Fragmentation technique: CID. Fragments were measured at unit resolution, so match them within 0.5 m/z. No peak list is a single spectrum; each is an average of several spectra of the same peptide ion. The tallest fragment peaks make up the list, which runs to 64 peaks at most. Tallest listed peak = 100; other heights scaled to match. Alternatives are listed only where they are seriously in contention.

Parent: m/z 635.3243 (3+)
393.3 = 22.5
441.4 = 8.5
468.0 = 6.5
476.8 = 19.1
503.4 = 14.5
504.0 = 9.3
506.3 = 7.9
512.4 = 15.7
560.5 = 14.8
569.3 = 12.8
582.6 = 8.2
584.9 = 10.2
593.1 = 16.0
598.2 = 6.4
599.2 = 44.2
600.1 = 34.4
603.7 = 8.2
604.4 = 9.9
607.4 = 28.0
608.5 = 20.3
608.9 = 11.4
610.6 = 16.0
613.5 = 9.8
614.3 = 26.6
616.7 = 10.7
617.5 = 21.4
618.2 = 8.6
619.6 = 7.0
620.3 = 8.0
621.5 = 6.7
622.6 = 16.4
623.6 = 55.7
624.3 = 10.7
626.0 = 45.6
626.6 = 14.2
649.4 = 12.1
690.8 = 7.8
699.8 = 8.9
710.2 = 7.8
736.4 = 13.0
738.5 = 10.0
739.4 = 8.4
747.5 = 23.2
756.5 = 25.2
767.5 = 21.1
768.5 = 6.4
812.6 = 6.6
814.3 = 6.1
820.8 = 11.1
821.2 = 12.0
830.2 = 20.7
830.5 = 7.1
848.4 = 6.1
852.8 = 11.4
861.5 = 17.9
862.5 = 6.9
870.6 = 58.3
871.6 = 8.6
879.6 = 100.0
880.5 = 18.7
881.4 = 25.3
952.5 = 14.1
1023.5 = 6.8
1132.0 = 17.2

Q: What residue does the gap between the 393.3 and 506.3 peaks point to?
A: Observed 113.0, residue mass 113.1, matched to leucine or isoleucine (L/I).

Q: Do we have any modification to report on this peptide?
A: Yes, specifically carbamidomethylation on C12.

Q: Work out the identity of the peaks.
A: b16++ at 879.6; b16-H2O++ at 870.6; y5 or b6 at 607.4; y7 at 881.4; b14++ at 756.5; b14-H2O++ at 747.5; y3 at 393.3; y6 at 767.5; b15++ at 830.2; y8++ or b9++ at 476.8; b10++ at 512.4; b11-H2O++ at 560.5; b10-H2O++ at 503.4; y8 or b9 at 952.5; b7 at 736.4; b11++ at 569.3; y11++ or b12++ at 649.4; y10++ at 584.9; b13++ at 699.8; y7++ at 441.4; y4 at 506.3; b13-H2O++ at 690.8; b10 at 1023.5; y6 isotope at 768.5

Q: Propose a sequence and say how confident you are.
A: TAIHALETDANC[+57.0215]TIFVK
Probability correct: 0.99

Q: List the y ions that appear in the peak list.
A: y3, y4, y6, y7 and y10.

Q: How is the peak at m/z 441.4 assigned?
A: Ion: y7++. m/z: 441.4. Corresponds to the last 7 residues (NCTIFVK), charge 2+.